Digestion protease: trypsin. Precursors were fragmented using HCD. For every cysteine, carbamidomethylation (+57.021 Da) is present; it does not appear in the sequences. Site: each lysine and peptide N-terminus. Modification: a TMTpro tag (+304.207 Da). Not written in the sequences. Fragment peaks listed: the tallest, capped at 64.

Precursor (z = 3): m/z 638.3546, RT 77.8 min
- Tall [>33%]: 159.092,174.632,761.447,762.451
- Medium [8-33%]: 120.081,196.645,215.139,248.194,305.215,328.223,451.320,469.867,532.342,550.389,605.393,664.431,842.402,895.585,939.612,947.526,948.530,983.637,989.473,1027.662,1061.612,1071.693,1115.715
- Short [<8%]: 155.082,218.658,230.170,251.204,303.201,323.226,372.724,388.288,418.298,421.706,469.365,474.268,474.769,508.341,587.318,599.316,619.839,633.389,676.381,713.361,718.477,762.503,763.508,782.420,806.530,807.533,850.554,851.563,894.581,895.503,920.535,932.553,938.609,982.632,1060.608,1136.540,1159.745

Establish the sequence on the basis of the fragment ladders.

The precursor sits at m/z 638.3546 with charge 3+, so the neutral mass is 1912.042 Da.

y ladder, starting at 19.018 for water plus a proton, read from the C-terminus:
y1 451.320: +432.302 = K(+304.21)
y2 550.389: +99.069 = V
y3 664.431: +114.042 = N
The gap from the last y ion to the whole peptide (MH+) is 1248.62, which corresponds to residues not identified by this step

Reading from the N-terminal end, the b series starts at a proton (1.007):
b2 599.316: +598.309 = tentatively F + M(+15.99), or M + Y, after taking off the terminal +304.21, order unknown
b3 713.361: +114.045 = N
b4 842.402: +129.041 = E
b5 989.473: +147.071 = F
b6 1136.540: +147.067 = F

The complement of y 664.431 lies 113.09 from b 1136.540: L/I

These singly charged ions give only part of the sequence: [598.309 Da]NEFFLNVK. I and L are not distinguished.

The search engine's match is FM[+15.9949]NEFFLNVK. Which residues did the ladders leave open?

The gap of 598.309 is [+304.2071]-FM[+15.9949], calculated 598.311.
Its calculated mass is 1912.041 Da, and the precursor gives 1912.042.

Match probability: 99%
Assigned peaks: 451.32 y1 | 550.39 y2 | 664.43 y3 | 599.32 b2 | 713.36 b3 | 842.40 b4 | 989.47 b5 | 1136.54 b6 | 120.08 imm F | 305.22 cleaved tag